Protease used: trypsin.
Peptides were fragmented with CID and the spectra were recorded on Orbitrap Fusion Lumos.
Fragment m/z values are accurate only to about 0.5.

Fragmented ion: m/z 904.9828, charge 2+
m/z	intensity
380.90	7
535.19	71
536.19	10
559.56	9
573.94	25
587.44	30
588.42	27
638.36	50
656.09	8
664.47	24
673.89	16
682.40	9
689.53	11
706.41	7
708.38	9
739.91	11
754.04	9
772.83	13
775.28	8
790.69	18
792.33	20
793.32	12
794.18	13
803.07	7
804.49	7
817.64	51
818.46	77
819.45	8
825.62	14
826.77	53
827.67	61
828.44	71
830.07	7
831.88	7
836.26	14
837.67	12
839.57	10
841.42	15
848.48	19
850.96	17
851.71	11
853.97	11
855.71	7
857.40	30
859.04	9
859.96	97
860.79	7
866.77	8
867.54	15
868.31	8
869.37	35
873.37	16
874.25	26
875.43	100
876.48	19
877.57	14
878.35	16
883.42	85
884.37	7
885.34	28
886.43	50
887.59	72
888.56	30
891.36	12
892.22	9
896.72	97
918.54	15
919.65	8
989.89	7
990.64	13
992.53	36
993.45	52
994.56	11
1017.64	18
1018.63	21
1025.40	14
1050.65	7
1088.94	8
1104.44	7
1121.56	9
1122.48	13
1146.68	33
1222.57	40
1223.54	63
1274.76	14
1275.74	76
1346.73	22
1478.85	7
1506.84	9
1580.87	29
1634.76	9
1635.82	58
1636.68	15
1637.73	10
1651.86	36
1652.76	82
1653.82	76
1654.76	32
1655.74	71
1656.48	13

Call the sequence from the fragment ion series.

The precursor has m/z 904.9828 and charge 2+, which gives a neutral mass of 1807.951 Da.

y-ion series, C-terminus onward, starting at 19.018 (water plus a proton):
y? 535.19: +516.17 = an unread stretch
y? 664.47: +129.28 = E
y? 792.33: +127.86 = Q
y? 891.36: +99.03 = V
y? 992.53: +101.17 = T
y? 1121.56: +129.03 = E
y? 1222.57: +101.01 = T
Going from the last y ion to the whole peptide (MH+): 586.39 = K(+229.16) with the terminal +229.16

Reading from the N-terminal end, the b series starts at a proton (1.007):
b1 587.44: +586.43 = K(+229.16) with the terminal +229.16
b3 817.64: +230.20 = maybe D + D, or E + T, or M + V; order not shown
b4 918.54: +100.90 = T
b5 1017.64: +99.10 = V
b7 1274.76: +257.12 = maybe A + W, or C(+57.02) + P, or E + Q, or R + T; order not shown
b? 1634.76: +360.00 = an unread stretch
Remainder from the last b ion to MH+ minus water: 156.19 = R

From these steps alone: (+229.16)-K(+229.16)TETVQE<gap 360.00>R.

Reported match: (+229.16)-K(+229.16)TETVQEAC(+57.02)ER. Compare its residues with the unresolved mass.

- AC(+57.02)E: calculated 360.110, observed 360.00
The peptide's calculated mass is 1807.950 Da.

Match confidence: 99%
Annotated peaks:
- 535.19: y4
- 536.19: y4 isotope
- 559.56: a1
- 587.44: b1
- 664.47: y5
- 775.28: y6-NH3
- 792.33: y6
- 793.32: y6 isotope
- 817.64: b3
- 873.37: y7-H2O
- 891.36: y7
- 918.54: b4
- 919.65: b4 isotope
- 989.89: a5
- 992.53: y8
- 1017.64: b5
- 1104.44: y9-NH3
- 1121.56: y9
- 1222.57: y10
- 1274.76: b7
- 1634.76: b10